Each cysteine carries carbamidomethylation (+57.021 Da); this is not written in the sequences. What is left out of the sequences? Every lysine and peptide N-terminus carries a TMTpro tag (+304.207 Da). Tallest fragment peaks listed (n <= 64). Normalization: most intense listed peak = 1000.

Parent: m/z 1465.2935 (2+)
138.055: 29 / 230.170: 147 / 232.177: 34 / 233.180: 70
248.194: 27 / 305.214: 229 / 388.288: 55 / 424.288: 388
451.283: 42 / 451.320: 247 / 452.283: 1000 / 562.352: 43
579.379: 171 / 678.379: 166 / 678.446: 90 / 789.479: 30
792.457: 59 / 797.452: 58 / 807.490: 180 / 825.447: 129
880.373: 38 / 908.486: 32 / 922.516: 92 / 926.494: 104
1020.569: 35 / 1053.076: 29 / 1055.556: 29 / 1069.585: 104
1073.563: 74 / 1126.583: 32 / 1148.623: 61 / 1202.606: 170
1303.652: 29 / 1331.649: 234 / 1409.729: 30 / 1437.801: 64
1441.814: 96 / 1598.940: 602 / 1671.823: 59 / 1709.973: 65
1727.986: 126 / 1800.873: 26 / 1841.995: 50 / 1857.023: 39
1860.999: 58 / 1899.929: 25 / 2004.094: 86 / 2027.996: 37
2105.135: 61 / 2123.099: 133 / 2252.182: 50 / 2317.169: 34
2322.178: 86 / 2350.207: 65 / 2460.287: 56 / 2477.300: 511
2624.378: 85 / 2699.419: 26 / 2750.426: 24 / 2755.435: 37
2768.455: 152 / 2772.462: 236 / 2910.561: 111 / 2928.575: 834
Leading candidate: FPEFTFEEPKFDEVQK
Confidence: confident, 99%
Chemical formula: C120[13C]21H208N22[15N]6O38 | Calculated monoisotopic mass: 2928.5731 Da | Error: -0.2 ppm | Intensity explained: 61% | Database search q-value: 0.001 | Protein: ATP synthase-coupling factor 6, mitochondrial (ATP5PF, A0A9F2QYF5) | Taxon: Python bivittatus | Order not fixed by the main ion series: P2-E3, P9-K10
Annotation:
138.055: 29 n/a / 230.170: 147 n/a / 232.177: 34 n/a / 233.180: 70 n/a
248.194: 27 n/a / 305.214: 229 tag ion / 388.288: 55 n/a / 424.288: 388 a1
451.283: 42 n/a / 451.320: 247 y1 / 452.283: 1000 b1 / 562.352: 43 y2-NH3
579.379: 171 y2 / 678.379: 166 b3 / 678.446: 90 y3 / 789.479: 30 y4-H2O
792.457: 59 internal PKFD / 797.452: 58 a4 / 807.490: 180 y4 / 825.447: 129 b4
880.373: 38 n/a / 908.486: 32 b5-H2O / 922.516: 92 y5 / 926.494: 104 b5
1020.569: 35 internal PKFDEV / 1053.076: 29 y12 2+ / 1055.556: 29 b6-H2O / 1069.585: 104 y6
1073.563: 74 b6 / 1126.583: 32 b13 2+ / 1148.623: 61 n/a / 1202.606: 170 b7
1303.652: 29 a8 / 1331.649: 234 b8 / 1409.729: 30 n/a / 1437.801: 64 n/a
1441.814: 96 n/a / 1598.940: 602 y8 / 1671.823: 59 n/a / 1709.973: 65 y9-H2O
1727.986: 126 y9 / 1800.873: 26 n/a / 1841.995: 50 n/a / 1857.023: 39 y10
1860.999: 58 b10 / 1899.929: 25 n/a / 2004.094: 86 y11 / 2027.996: 37 n/a
2105.135: 61 y12 / 2123.099: 133 b12 / 2252.182: 50 n/a / 2317.169: 34 n/a
2322.178: 86 n/a / 2350.207: 65 n/a / 2460.287: 56 y15-H2O / 2477.300: 511 n/a
2624.378: 85 n/a / 2699.419: 26 n/a / 2750.426: 24 n/a / 2755.435: 37 n/a
2768.455: 152 n/a / 2772.462: 236 n/a / 2910.561: 111 n/a / 2928.575: 834 n/a

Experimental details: Sample: Python bivittatus. Conditions of this sample: material: heart ventricle tissue; mixed: pooled feeding timepoints (TMT multiplex). The peptides result from digestion with trypsin. Source instrument: Q Exactive HF-X. Where isotope peaks gave a fragment's charge, it was converted to its singly charged m/z.